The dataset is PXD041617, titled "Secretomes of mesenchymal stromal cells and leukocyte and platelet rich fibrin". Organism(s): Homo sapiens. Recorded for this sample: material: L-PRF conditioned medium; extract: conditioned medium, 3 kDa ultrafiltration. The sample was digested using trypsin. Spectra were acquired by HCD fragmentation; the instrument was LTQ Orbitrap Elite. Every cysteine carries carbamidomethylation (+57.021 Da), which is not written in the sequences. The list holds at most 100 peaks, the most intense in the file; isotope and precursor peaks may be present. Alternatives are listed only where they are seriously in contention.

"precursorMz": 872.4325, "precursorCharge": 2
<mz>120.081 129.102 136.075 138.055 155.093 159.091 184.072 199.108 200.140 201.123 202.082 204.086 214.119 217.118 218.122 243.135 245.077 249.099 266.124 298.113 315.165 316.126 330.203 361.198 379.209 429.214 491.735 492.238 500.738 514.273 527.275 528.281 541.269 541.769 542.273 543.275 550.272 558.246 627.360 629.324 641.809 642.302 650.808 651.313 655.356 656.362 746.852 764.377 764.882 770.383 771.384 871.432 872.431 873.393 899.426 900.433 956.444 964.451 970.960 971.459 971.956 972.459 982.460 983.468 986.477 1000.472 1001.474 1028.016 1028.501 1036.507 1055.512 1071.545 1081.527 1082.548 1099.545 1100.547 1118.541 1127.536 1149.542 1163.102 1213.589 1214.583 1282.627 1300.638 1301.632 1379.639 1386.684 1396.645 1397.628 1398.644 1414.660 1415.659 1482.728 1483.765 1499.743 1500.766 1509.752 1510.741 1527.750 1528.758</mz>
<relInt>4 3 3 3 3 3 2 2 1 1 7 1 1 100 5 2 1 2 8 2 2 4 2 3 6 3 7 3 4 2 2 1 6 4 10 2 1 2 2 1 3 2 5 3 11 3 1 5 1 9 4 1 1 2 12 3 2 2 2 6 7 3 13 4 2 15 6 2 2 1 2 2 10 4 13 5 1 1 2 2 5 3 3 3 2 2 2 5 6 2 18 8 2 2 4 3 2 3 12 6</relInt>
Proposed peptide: HQLYIDETVNSNIPT - firm
Mods: none | Precursor error: +1.7 ppm | Bond coverage: 12 of 14 | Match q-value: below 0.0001 | Source protein: Fibrinogen beta chain (FGB, P02675) | Protein positions: 179-193 | Organism: Homo sapiens | Termini: one end was not made by the enzyme | Residues whose order the peaks leave open: H1-Q2, P14-T15
Assignments: Y immonium at 136.075, internal-NS-H2O at 184.072, y2-H2O at 199.108, internal-TV at 201.123, internal-NS at 202.082, internal-VN at 214.119, y2 at 217.118, y2 isotope at 218.122, internal-DE at 245.077, b2-NH3 at 249.099, b2 at 266.124, internal-NSN-H2O at 298.113, internal-TVN at 315.165, internal-NSN at 316.126, y3 at 330.203, b3-H2O at 361.198, b3 at 379.209, b8-H2O^2+ at 491.735, b8-H2O^2+ isotope at 492.238, b8^2+ at 500.738, a4 at 514.273, b9-H2O^2+ at 541.269, b9-H2O^2+ isotope at 541.769, b4 at 542.273, b4 isotope at 543.275, b9^2+ at 550.272, a5 at 627.360, b11-H2O^2+ at 641.809, b11-NH3^2+ at 642.302, b11^2+ at 650.808, b11^2+ isotope at 651.313, b5 at 655.356, b5 isotope at 656.362, b13^2+ at 764.377, b13^2+ isotope at 764.882, b6 at 770.383, b6 isotope at 771.384, a7 at 871.432, parent^2+ at 872.431, b7 at 899.426, b7 isotope at 900.433, b8-H2O at 982.460, b8-H2O isotope at 983.468, b8 at 1000.472, b8 isotope at 1001.474, a9 at 1071.545, b9-H2O at 1081.527, b9 at 1099.545, b9 isotope at 1100.547, b10 at 1213.589, b10 isotope at 1214.583, b12-H2O at 1396.645, b12-NH3 at 1397.628, b12 at 1414.660, b12 isotope at 1415.659, a13 at 1499.743, b13 at 1527.750, b13 isotope at 1528.758